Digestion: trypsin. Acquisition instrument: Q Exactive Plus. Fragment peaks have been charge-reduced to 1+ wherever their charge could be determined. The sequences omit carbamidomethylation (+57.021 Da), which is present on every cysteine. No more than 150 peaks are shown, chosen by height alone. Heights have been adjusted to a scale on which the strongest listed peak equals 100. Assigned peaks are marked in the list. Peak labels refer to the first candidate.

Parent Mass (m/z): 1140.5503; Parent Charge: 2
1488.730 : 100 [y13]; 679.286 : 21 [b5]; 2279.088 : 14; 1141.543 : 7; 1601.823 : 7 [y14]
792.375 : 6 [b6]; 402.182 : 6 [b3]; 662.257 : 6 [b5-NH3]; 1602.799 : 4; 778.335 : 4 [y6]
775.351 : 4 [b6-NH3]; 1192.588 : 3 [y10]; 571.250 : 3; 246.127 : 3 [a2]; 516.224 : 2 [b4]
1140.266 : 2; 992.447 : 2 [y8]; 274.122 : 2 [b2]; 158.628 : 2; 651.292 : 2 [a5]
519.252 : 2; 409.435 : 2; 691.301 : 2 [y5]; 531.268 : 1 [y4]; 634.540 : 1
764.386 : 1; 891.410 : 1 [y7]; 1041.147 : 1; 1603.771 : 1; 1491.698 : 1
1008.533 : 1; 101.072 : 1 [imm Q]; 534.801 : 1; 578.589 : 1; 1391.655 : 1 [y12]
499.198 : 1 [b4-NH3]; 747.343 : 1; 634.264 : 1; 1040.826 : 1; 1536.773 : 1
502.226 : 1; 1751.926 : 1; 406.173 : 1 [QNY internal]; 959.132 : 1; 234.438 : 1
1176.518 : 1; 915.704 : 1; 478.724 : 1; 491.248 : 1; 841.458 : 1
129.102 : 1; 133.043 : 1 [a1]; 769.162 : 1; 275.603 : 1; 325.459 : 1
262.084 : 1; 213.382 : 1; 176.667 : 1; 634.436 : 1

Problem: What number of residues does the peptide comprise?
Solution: Number of residues: 19.

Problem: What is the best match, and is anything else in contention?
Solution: CLQNYIPAQSLTLSCPVCR, probability 0.99